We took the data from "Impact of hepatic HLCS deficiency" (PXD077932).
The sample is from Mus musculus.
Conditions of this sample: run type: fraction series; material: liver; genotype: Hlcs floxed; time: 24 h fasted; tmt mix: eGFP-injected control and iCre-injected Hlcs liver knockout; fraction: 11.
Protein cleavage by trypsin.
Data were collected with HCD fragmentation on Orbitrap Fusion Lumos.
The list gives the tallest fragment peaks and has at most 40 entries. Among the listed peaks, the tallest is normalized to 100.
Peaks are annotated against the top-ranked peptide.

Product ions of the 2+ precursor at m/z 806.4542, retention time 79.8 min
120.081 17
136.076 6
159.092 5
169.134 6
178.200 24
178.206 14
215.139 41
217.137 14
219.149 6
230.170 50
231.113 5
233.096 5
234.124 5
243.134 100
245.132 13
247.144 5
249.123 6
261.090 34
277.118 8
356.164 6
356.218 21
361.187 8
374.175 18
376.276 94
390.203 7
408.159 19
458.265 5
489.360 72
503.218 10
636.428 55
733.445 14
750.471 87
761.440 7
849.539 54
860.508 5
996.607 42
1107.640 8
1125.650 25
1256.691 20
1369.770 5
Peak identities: 376.28 y1 +K(tmt), 489.36 y2 +L, 636.43 y3 +F, 750.47 y4 +N, 849.54 y5 +V, 996.61 y6 +F, 1125.65 y7 +E, 1256.69 y8 +M, 1369.77 y9 +I, 243.13 b2 +LE, 356.22 b3 +I, 733.45 y4-NH3, 1107.64 y7-H2O, 215.14 a2, 217.14 internal IM-CO, 219.15 internal FV-CO, 233.10 internal ME-CO, 245.13 internal IM, 247.14 internal FV, 249.12 internal EF-CO, 261.09 internal ME, 277.12 internal EF, 356.16 internal EIM-H2O, 361.19 internal FVN, 374.18 internal EIM, 408.16 internal MEF, 503.22 internal EIME, 120.08 imm. F, 230.17 whole tag
Best match: LEIMEFVNFLK(tmt)
Estimated confidence: 0.99
Monoisotopic mass: 1610.8945 Da | Explained intensity: 91% | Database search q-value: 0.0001 | Measured neutral mass: 1610.894 Da